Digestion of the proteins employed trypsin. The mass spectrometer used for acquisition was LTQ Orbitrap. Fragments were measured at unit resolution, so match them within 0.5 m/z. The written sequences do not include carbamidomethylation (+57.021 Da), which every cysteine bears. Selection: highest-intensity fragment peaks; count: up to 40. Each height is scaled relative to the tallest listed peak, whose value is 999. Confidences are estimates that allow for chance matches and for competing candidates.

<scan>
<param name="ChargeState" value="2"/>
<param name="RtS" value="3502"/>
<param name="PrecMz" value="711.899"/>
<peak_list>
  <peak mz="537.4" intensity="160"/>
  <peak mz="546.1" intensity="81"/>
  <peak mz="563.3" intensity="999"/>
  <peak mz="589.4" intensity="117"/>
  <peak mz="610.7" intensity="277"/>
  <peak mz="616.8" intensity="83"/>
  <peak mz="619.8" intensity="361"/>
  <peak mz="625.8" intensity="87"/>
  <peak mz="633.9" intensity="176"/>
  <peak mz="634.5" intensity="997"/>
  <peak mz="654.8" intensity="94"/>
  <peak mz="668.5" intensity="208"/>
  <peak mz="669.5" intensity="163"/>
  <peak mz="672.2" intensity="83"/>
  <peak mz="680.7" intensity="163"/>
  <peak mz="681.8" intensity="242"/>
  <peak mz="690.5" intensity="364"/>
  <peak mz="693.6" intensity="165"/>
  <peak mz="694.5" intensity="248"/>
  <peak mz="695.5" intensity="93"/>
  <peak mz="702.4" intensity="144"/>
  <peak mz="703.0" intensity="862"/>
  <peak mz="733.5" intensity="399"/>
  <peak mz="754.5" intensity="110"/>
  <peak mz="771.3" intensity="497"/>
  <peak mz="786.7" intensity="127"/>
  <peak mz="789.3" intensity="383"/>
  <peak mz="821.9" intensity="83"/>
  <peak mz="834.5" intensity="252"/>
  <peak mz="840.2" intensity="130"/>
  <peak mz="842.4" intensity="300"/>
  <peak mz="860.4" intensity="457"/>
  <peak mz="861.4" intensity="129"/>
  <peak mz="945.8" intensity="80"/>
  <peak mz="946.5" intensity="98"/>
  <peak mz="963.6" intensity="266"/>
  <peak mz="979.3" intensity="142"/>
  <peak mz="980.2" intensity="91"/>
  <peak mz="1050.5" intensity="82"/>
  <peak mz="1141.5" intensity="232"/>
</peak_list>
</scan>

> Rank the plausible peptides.
ALFQETVAPAIEK[+6.0201]
Match confidence: firm

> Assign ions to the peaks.
- y5, 563.3
- y6, 634.5
- y7, 733.5
- y8, 834.5
- y9, 963.6
- y11++, 619.8
- b5, 589.4
- b6, 690.5
- b7, 789.3
- b8, 860.4
- b11, 1141.5
- y9-NH3, 946.5
- b6-H2O, 672.2
- b8-H2O, 842.4
- precursor-H2O++, 703.0
- b8 M+1, 861.4

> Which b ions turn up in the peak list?
b5, b6, b7, b8 and b11.

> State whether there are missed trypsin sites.
None present.

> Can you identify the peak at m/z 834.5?
The m/z 834.5 peak is y8, meaning the last 8 residues (TVAPAIEK), charge 1+.

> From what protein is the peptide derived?
Large ribosomal subunit protein mL41 (Mrpl41, Q9CQN7), residues 88 to 100.